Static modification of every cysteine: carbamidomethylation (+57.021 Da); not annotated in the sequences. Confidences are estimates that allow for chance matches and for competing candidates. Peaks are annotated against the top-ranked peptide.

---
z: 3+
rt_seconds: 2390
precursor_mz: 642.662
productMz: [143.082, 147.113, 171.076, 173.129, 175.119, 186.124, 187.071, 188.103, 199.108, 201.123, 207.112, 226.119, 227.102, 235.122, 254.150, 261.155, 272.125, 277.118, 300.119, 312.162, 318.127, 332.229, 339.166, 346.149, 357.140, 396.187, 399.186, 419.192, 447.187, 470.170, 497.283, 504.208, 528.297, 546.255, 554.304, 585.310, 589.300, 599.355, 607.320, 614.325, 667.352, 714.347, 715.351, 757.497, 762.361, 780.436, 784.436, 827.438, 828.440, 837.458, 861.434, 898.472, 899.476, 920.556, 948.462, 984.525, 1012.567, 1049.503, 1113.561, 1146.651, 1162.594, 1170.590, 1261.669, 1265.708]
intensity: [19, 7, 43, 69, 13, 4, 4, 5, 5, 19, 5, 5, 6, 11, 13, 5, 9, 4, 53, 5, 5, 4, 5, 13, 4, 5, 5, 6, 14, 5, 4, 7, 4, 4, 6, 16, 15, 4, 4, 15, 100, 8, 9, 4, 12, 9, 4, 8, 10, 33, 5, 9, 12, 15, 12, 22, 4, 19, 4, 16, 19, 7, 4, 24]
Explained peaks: 147.113 (y1), 332.229 (y3), 762.361 (y7), 861.434 (y8), 948.462 (y9), 1049.503 (y10), 1162.594 (y11), 1261.669 (y12), 201.123 (b2), 546.255 (b5-H2O), 173.129 (a2), 272.125 (internal VGD), 300.119 (internal SET-H2O), 318.127 (internal SET)
Possible peptides:
1. TVFSETVITSVGDEEGKK [99%]
Formula: C83H136N20O32; Monoisotopic mass: 1924.9630 Da; Backbone bonds with an ion: 9 of 17; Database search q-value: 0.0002; Measured neutral mass: 1924.964 Da; Order not shown by the fragments: T1-V2, F3-T6, G12-E15, G16-K17

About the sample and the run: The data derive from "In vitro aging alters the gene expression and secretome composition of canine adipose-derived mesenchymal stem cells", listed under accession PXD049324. Taxon: Canis lupus familiaris. The sample: strain: adipose-derived mesenchymal stem cells; material: secretome (conditioned culture medium); health: healthy donor; medium: serum-free DMEM low glucose, 48 h; extract: TCA/deoxycholate protein precipitation, trypsin digest. enzyme=trypsin. Data were collected on Q Exactive Plus.